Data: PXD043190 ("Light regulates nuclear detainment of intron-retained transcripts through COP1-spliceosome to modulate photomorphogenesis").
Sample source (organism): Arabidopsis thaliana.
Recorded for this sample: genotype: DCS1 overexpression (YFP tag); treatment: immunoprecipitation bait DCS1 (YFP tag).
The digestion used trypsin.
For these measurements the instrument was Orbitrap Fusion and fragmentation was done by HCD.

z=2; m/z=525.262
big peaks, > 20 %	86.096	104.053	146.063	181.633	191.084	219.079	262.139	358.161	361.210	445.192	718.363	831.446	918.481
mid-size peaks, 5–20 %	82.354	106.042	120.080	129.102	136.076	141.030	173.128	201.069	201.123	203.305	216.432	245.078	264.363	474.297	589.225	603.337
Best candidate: MSLDEIVDK, probability 99%
Formula: C44H76N10O17S
Monoisotopic mass: 1048.5111 Da
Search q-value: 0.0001
What each peak is: y2 +DK = 262.14, y3 +V = 361.21, y4 +I = 474.30, y5 +E = 603.34, y6 +D = 718.36, y7 +L = 831.45, y8 +S = 918.48, b2 +MS = 219.08, y1-18 = 129.10, b2-18 = 201.07, a2 = 191.08, internal SL-28 = 173.13, internal SL = 201.12, internal DE = 245.08, internal LDE = 358.16, internal SLDE = 445.19, imm(L/I) = 86.10, imm(M) = 104.05